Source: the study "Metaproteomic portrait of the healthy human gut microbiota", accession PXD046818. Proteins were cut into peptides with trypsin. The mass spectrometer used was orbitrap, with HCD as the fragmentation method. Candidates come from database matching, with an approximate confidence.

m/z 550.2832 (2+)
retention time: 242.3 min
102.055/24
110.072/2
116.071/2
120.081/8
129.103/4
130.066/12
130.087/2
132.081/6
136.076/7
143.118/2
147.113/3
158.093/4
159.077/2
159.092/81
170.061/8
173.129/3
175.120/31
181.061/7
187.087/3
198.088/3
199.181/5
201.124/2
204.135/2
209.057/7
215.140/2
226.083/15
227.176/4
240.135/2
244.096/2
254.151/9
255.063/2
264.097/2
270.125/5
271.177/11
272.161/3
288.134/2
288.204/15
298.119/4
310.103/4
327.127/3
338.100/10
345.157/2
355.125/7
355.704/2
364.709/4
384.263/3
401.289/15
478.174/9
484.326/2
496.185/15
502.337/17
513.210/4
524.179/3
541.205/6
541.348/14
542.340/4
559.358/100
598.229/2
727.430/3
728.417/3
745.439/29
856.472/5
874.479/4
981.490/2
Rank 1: [-17.0265]-QNEWGTLLR [near certain, 99%]
Theoretical neutral mass: 1098.5458 Da; Precursor error: +5.5 ppm; Explained intensity: 78%
Annotated peaks: 102.055 [Imm-E], 158.093 [y1-NH3], 159.077 [int(GT)], 159.092 [Imm-W], 175.120 [y1], 198.088 [a2], 199.181 [int(LL-CO)], 209.057 [b2-NH3], 215.140 [int(TL)], 226.083 [b2], 227.176 [int(LL)], 244.096 [int(NE)], 254.151 [int(GTL-H2O)], 271.177 [y2-NH3], 272.161 [int(GTL)], 288.204 [y2], 338.100 [b3-NH3], 345.157 [int(WGT)], 355.125 [b3], 364.709 [y6-NH3++], 384.263 [y3-NH3], 401.289 [y3], 484.326 [y4-H2O], 502.337 [y4], 513.210 [a4], 524.179 [b4-NH3], 541.205 [b4], 541.348 [y5-H2O], 559.358 [y5], 598.229 [b5], 727.430 [y6-H2O], 728.417 [y6-NH3], 745.439 [y6], 856.472 [y7-H2O], 874.479 [y7]